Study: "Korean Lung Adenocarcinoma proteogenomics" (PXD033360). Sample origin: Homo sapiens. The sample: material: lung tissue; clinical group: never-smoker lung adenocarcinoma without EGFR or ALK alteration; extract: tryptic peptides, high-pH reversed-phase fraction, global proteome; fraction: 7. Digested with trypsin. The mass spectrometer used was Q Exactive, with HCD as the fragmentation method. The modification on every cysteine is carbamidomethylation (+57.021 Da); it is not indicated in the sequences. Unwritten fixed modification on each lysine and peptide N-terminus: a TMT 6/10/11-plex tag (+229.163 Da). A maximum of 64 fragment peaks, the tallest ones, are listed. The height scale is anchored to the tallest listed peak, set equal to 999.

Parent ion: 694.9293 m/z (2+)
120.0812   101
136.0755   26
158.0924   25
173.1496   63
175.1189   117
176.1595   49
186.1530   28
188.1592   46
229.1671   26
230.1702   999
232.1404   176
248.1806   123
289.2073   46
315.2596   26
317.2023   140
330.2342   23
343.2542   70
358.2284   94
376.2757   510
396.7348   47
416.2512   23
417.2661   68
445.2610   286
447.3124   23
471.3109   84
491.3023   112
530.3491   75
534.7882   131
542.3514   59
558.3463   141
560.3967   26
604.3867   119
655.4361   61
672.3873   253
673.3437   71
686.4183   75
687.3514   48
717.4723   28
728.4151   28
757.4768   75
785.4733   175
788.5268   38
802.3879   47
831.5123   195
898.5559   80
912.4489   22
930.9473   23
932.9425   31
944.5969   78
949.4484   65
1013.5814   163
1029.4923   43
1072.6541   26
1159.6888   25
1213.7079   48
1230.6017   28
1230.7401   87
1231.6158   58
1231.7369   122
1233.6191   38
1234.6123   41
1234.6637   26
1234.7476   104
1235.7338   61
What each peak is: intact tag = 230.1702, a1 = 289.2073, b1 = 317.2023, y1 = 376.2757, a2 = 417.2661, b2 = 445.2610, y2 = 491.3023, a3 = 530.3491, b3 = 558.3463, y3 = 604.3867, b4 = 672.3873, precursor-NH3²⁺ = 686.4183, y4 = 717.4723, a5 = 757.4768, b5 = 785.4733, y5 = 831.5123, b6 = 898.5559, y6 = 944.5969, b7 = 1013.5814, y7 = 1072.6541
ID: SQINLIDK 99%
Mods: only the fixed ones | Calculated mass: 1387.8441 Da | Intensity explained: 59% | Bond coverage: 7 of 7 | Protein: NK-tumor recognition protein (NKTR, P30414) | Protein positions: 1217-1224 | Taxon: Homo sapiens | Measured neutral mass: 1387.844 Da | Residues whose order the peaks leave open: none